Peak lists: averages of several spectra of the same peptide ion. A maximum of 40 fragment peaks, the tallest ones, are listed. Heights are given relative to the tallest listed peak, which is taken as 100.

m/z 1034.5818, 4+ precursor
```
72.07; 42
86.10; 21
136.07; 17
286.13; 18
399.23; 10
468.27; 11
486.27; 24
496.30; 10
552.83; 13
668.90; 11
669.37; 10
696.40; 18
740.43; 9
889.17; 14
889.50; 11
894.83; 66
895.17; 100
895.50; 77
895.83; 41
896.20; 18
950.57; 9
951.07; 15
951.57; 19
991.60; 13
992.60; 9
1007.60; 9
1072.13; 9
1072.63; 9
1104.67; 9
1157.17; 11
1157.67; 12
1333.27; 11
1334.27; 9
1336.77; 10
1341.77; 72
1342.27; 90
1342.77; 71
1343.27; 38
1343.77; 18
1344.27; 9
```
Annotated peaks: 1007.60 (y(19)++), 1072.13 (y(20)++), 1157.17 (y(22)++), 1341.77 (y(26)++), 895.17 (y(26)+++), 286.13 (b(3)), 399.23 (b(4)), 486.27 (b(5)), 696.40 (b(7)), 991.60 (b(10)), 496.30 (b(10)++), 1104.67 (b(11)), 552.83 (b(11)++), 468.27 (b(5)-H2O), 1336.77 (b(13)-H2O), 951.07 (y(18)++ or y(28)-H2O+++), 72.07 (immonium V), 86.10 (immonium L/I), 136.07 (immonium Y), 992.60 (b(10) isotope)
Match: VADLSPIPVVLYSVPGNTGLELPVDAVVTLSQHPNIIGLK, highly likely, 90%
Modifications: none | Explained intensity: 44% | Bonds covered: 10 of 39

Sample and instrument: The material is from Rattus norvegicus. The fragments were produced by CID. Fragment masses are of low resolution, good to about 0.5 m/z.